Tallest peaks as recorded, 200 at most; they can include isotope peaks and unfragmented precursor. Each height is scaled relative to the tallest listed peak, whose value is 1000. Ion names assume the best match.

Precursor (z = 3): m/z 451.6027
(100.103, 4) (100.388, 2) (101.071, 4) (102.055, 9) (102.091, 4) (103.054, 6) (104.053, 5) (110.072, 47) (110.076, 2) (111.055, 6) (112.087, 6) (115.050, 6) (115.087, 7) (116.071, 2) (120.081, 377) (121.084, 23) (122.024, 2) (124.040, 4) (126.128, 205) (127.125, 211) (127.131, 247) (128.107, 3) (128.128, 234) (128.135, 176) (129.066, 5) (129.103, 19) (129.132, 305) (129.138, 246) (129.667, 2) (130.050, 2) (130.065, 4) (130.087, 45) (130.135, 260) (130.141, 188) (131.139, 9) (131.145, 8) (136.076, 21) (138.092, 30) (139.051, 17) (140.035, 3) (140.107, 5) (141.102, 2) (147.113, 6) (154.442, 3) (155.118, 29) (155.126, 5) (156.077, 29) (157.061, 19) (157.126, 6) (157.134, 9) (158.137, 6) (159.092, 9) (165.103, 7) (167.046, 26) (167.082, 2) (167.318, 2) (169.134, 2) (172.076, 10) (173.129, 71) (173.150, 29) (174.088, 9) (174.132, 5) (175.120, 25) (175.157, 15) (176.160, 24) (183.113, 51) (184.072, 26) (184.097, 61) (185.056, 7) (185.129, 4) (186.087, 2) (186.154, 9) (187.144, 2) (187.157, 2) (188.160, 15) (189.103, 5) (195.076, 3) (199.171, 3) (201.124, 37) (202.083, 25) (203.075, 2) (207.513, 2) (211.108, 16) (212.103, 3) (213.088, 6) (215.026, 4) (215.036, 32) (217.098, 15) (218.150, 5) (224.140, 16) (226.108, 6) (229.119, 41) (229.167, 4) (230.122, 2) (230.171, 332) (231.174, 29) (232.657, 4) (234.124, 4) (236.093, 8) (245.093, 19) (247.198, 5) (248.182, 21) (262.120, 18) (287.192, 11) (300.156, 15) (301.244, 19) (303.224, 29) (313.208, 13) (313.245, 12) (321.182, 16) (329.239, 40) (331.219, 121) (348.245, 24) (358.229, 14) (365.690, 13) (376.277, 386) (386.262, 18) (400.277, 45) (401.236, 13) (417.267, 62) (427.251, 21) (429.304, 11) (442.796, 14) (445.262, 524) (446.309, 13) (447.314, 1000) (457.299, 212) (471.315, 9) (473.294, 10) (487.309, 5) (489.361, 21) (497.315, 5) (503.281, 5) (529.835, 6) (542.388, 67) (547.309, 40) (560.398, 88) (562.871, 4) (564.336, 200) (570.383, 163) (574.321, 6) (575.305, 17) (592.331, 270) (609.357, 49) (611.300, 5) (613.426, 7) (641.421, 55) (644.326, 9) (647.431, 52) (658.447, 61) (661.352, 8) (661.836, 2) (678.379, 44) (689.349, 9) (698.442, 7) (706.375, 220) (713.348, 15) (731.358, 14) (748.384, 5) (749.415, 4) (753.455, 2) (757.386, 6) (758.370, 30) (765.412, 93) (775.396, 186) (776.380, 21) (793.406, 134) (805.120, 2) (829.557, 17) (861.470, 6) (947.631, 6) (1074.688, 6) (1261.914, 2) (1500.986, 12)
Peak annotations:
y1	376.277
y2	447.314
y3	560.398
y4	647.431
b1	331.219
b2	445.262
b3	592.331
b4	706.375
b5	793.406
y2-H2O	429.304
y3-H2O	542.388
y7-NH3 2+	503.281
b2-H2O	427.251
b3-H2O	574.321
b3-NH3	575.305
b4-NH3	689.349
b5-H2O	775.396
b5-NH3	776.380
a1	303.224
a2	417.267
a3	564.336
a4	678.379
a5	765.412
internal-IA-CO	157.134
internal-SI-CO	173.129
internal-NS-CO	174.088
internal-SI-H2O	183.113
internal-NS-H2O	184.072
internal-IA	185.129
internal-SI	201.124
internal-NS	202.083
internal-NF-CO	234.124
internal-NF	262.120
imm. F	120.081
whole tag	230.171
reporter ion	126.128
reporter ion	127.125
reporter ion	127.131
reporter ion	128.128
reporter ion	128.135
reporter ion	129.132
reporter ion	129.138
reporter ion	130.135
reporter ion	130.141
reporter ion	131.139
reporter ion	131.145
imm. F isotope	121.084
internal-SI-CO isotope	174.132
whole tag isotope	231.174
Interpretation: [TMT6plex]-TNFNSIAK[TMT6plex]
Match probability: 99%
Molecular formula: C55[13C]8H103N13[15N]2O17 | Monoisotopic mass: 1351.7865 Da | Error: -0.2 ppm | Intensity explained: 78% | Bonds covered: 7 of 7 | Source protein: sn-1-specific diacylglycerol lipase ABHD11 (ABHD11, Q8NFV4) | Organism: Homo sapiens | Precursor neutral mass: 1351.786 Da | Order not shown by the fragments: none

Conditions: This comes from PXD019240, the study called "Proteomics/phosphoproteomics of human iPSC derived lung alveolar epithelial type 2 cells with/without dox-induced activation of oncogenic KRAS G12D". The sample comes from Homo sapiens. Recorded for this sample: strain: iPSC line with NKX2-1 GFP and SFTPC tdTomato reporters; material: iPSC-derived alveolar epithelial type 2 cells; genotype: doxycycline-inducible KRAS G12D in AAVS1; extract: whole proteome; tmt mix: doxycycline vs vehicle. enzyme=trypsin. The peptides were measured on Q Exactive HF-X. Fragments with a clear isotope pattern were recalculated as singly charged ions.